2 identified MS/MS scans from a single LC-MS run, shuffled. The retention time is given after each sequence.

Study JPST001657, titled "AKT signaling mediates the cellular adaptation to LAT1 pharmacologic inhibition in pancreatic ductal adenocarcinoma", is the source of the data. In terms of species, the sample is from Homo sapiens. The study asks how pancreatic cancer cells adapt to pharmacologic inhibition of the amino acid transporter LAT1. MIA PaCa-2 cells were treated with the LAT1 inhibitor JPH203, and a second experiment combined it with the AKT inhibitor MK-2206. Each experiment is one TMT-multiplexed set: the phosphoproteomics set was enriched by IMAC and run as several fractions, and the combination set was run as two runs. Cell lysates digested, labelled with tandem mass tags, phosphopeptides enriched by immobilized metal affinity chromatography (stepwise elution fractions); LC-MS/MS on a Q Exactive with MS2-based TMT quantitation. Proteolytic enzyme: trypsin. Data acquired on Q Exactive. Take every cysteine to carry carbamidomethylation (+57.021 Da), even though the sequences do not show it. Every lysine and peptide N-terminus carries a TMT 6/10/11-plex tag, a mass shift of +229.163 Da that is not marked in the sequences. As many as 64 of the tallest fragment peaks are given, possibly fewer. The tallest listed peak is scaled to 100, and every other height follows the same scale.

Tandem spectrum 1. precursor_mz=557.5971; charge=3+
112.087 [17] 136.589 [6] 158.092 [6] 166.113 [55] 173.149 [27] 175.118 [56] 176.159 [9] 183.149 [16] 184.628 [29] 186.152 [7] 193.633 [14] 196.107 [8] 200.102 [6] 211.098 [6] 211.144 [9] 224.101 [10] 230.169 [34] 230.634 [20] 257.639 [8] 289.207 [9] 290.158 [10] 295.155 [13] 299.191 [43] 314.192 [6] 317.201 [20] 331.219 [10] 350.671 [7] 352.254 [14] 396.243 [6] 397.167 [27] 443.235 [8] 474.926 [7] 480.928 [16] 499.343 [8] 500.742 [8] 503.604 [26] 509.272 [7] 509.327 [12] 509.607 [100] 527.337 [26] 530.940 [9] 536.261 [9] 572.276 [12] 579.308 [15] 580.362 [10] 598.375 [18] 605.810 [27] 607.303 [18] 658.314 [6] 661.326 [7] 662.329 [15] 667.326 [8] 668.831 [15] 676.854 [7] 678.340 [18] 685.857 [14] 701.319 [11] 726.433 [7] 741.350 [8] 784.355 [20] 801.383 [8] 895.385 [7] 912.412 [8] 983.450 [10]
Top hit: S[+79.9663]PLAQM[+15.9949]EEERR
Est. probability: 0.99
Peak assignments:
- 175.12: y1
- 166.11: y2 2+
- 230.17: tag ion
- 397.17: b1
- 230.63: y3 2+
- 678.34: b4
- 607.30: b3
- 112.09: imm R-NH3
- 579.31: a3
- 295.16: y4 2+
- 572.28: y4-NH3
- 509.33: b3-H3PO4
- 701.32: y5-NH3
- 331.22: y2
- 580.36: b4-H3PO4
- 536.26: p-CH4SO 3+
- 443.24: y3-NH3
- 801.38: y6-CH4SO
- 350.67: y5-H2O 2+
- 158.09: y1-NH3
- 314.19: y2-NH3
- 396.24: b2-H3PO4
RT: 41.3 min

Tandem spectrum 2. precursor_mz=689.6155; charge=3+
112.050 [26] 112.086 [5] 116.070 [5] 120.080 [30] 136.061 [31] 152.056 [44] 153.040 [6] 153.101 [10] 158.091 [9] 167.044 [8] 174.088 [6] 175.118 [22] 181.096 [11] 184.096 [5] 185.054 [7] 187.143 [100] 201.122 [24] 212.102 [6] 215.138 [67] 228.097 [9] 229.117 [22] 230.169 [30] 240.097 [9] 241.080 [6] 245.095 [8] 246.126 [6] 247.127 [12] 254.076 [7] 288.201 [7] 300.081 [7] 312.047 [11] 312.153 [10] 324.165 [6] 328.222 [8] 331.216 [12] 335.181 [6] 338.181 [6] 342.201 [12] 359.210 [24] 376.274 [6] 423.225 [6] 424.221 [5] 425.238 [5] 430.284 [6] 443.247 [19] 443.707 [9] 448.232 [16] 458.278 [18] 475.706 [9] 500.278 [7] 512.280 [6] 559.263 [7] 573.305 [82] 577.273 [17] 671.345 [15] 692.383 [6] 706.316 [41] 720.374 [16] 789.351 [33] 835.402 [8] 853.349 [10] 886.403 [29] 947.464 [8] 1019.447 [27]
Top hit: EVDFDS[+79.9663]DPM[+15.9949]EECLR
Est. probability: 0.99
Peak assignments:
- 573.31: b3
- 706.32: y5
- 789.35: y6-CH4SO
- 230.17: tag ion
- 120.08: imm F
- 886.40: y7-CH4SO
- 1019.45: b7-H3PO4
- 359.21: b1
- 175.12: y1
- 458.28: b2
- 577.27: y4
- 720.37: b4
- 448.23: y3
- 331.22: a1
- 853.35: y6
- 475.71: y7 2+
- 158.09: y1-NH3
- 443.71: y7-CH4SO 2+
- 835.40: b5
- 288.20: y2
- 559.26: y4-H2O
- 430.28: a2
- 692.38: a4
- 112.09: imm R-NH3
RT: 67.0 min